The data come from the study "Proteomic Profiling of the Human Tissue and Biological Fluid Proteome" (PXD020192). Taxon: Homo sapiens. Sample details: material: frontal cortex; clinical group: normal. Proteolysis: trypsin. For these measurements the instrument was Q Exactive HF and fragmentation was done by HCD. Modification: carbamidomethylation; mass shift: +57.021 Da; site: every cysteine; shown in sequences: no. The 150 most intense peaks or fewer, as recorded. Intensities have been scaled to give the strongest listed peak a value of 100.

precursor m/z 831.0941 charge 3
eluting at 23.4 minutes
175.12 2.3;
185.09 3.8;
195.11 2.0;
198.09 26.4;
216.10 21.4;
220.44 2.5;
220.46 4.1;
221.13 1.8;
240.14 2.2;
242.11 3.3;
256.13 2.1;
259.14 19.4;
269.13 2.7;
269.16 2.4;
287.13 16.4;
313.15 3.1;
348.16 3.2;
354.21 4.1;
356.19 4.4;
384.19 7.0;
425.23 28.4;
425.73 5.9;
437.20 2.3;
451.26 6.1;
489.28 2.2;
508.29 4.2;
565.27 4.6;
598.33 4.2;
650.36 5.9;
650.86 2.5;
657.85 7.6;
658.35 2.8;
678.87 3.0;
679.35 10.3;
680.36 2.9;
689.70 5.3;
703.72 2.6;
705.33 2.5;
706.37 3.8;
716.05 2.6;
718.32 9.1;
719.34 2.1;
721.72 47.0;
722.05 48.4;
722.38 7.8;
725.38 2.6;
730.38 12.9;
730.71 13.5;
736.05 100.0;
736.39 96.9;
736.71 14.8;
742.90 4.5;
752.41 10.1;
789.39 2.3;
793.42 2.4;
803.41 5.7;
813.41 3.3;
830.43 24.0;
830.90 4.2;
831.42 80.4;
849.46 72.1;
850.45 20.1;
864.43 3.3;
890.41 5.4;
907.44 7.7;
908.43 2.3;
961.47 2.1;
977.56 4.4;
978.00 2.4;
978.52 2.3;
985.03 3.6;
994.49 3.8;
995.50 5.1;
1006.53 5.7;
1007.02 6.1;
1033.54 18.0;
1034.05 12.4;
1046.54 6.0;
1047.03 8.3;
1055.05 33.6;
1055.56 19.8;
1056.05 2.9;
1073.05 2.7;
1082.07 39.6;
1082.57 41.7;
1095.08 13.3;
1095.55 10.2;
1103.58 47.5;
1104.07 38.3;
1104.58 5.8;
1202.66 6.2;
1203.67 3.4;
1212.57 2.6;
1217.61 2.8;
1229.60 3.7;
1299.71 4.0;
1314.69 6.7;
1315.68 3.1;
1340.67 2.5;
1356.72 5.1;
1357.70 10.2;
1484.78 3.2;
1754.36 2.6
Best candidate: ASGAPPGGQQRQGPPQKPPGPAGPTR (confidence 0.90)
Modified residues: none
Molecular formula: C106H171N37O33
Theoretical neutral mass: 2490.2840 Da
Precursor mass error: -9.4 ppm
Intensity explained: 25%
Protein match: Synapsin-1 (SYN1, P17600)
Protein's organism: Homo sapiens
Observed mass: 2490.260 Da
Fragment assignments:
mz,ion
175.12,y1
198.09,b3-H2O
216.10,b3
256.13,int(GPT)
259.14,y2-NH3
269.13,b4-H2O
287.13,b4
313.15,int(SGAP)
354.21,int(PQK)
356.19,y3-NH3
384.19,b5
425.23,y9++
425.73,y9++ iso1
451.26,int(PPQK)
489.28,y10++
565.27,int(PPGGQQ)
598.33,y6
650.36,y13++
678.87,y14++
705.33,b9-H2O
742.90,y15++
752.41,y8
813.41,b17-NH3++
849.46,y9
850.45,y9 iso1
977.56,y10
1202.66,y12
1203.67,y12 iso1
1299.71,y13
1356.72,y14
1484.78,y15